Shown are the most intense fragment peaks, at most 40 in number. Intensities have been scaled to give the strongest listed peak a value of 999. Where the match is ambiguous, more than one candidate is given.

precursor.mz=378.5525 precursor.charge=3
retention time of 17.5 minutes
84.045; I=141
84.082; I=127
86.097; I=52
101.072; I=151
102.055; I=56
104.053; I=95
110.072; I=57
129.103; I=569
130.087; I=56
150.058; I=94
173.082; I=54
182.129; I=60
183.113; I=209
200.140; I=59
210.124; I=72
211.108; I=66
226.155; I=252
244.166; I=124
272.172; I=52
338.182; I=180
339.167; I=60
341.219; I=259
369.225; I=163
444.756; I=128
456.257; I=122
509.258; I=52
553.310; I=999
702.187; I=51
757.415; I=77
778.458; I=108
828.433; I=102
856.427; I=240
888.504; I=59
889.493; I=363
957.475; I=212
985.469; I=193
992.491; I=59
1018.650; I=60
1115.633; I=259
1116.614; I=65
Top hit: QVQPKPSPPR
Match confidence: firm, 99%
Runners-up: none
PTMs: none
Chemical formula: C50H84N16O14
Theoretical neutral mass: 1132.6353 Da
Precursor mass error: +0.3 ppm
Share of listed intensity explained: 50%
Bond coverage: 5 of 9
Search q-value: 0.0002
Taxon: Homo sapiens
Observed mass: 1132.636 Da
Fragment annotation:
272.172 y2
369.225 y3
456.257 y4
553.310 y5
778.458 y7
888.504 y8-H2O
889.493 y8-NH3
444.756 y8-H2O++
210.124 b2-H2O
211.108 b2-NH3
338.182 b3-H2O
339.167 b3-NH3
101.072 a1
200.140 a2
226.155 internal PK
84.045 imm. Q-NH3
84.082 imm. K-NH3

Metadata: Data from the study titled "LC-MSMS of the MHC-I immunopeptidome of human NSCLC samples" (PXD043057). Sample organism: Homo sapiens. The sample: material: lung tumor tissue; clinical group: non-small cell lung carcinoma; extract: MHC class I immunoprecipitation (W6/32), eluted peptides. No enzymatic digestion preceded the measurement of these peptides. Spectra from orbitrap.